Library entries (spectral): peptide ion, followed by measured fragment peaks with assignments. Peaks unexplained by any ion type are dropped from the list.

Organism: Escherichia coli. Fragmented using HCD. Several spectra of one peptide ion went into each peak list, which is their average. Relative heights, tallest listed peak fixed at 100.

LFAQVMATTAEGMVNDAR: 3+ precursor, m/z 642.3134
101.07 9 imm Q
102.06 18 imm E
104.05 24 imm M
120.08 56 imm F
158.09 11 y1-NH3
175.12 36 y1
200.10 16 internal AQ
201.09 13 internal AE
228.14 8 internal QV
233.17 53 a2
246.16 90 y2
261.16 31 b2
299.17 13 internal AQV
332.20 8 b3
347.17 13 internal FAQ
361.18 8 y3
458.20 8 y4-NH3
460.26 9 b4
475.23 41 y4
559.33 14 b5
574.30 54 y5
690.37 9 b6
705.34 23 y6
762.36 100 y7
873.39 10 y8-H2O
891.40 49 y8
945.49 18 b9-H2O
962.44 26 y9
1063.48 8 y10
Confidence: 0.99

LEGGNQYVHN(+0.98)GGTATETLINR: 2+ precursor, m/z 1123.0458
175.12 19 y1
215.14 8 a2
289.16 14 y2
402.25 9 y3
471.22 5 b5
515.33 5 y4
582.25 11 b6-NH3
599.28 9 b6
616.38 19 y5
692.84 12 y13²⁺
734.35 6 a7
745.31 10 b7-NH3
762.34 12 b7
843.40 5 b8-H2O
844.39 22 b8-NH3
846.46 11 y7
861.41 15 b8
879.42 6 y16-NH3²⁺
917.51 8 y8
970.47 15 a9
973.48 5 y18²⁺
981.44 6 b9-NH3
993.47 8 y19-NH3²⁺
998.47 44 b9
1001.98 27 y19²⁺
1002.48 36 y19²⁺+i
1018.55 6 y9
1075.57 13 y10
1113.50 43 b10
1114.05 40 prec-H2O²⁺
1114.53 95 prec-NH3²⁺
1132.60 99 y11
1229.61 15 y12-H2O
1230.61 15 y12-NH3
1247.62 99 y12
1366.67 9 y13-H2O
1384.68 100 y13
1483.75 30 y14
1646.82 12 y15
Confidence: 0.99